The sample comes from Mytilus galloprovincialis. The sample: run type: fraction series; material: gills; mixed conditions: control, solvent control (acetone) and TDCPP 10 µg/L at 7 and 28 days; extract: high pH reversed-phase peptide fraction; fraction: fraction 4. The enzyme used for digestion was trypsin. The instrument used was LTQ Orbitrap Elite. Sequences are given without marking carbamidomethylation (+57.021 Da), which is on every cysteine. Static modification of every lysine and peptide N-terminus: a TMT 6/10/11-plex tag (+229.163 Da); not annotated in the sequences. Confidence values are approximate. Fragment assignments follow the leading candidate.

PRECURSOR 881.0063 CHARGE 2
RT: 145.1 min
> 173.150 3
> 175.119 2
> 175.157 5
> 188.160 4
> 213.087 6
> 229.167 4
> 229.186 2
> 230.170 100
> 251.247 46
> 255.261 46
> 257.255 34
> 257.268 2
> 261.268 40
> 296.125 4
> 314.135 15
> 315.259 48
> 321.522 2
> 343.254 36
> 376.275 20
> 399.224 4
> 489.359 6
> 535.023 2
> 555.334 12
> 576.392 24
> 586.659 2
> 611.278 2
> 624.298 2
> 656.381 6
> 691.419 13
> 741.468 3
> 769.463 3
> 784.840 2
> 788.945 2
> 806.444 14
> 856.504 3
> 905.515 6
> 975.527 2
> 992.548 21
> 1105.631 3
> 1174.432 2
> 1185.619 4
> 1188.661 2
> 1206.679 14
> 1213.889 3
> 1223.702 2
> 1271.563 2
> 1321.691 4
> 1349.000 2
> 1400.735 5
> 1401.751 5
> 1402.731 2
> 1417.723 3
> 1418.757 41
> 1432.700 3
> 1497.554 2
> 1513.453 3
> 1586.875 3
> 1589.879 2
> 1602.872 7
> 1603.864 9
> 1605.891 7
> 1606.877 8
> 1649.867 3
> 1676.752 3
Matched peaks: y1 (376.275), y2 (489.359), y3 (576.392), y4 (691.419), y5 (806.444), y6 (905.515), y7 (992.548), y8 (1105.631), y9 (1206.679), y11 (1418.757), b1 (343.254), b3 (555.334), b4 (656.381), b5 (769.463), b6 (856.504), b9 (1185.619), y7-NH3 (975.527), y9-H2O (1188.661), y11-H2O (1400.735), a1 (315.259), a5 (741.468), internal-PD (213.087), internal-PDT-H2O (296.125), internal-PDT (314.135), whole tag (230.170), y11-H2O iso1 (1401.751)
Candidate: IPDTISVDDSIK
Reliability: very strong
Modified residues: only the fixed ones | Molecular formula: C72[13C]8H135N15[15N]2O26 | Mass error: +0.4 ppm | Intensity explained: 60% | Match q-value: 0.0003 | Protein match: Cytochrome c oxidase subunit 5b (MGAL_10B081062, A0A8B6G2D2) | Precursor neutral mass: 1759.998 Da | Order not shown by the fragments: P2-D3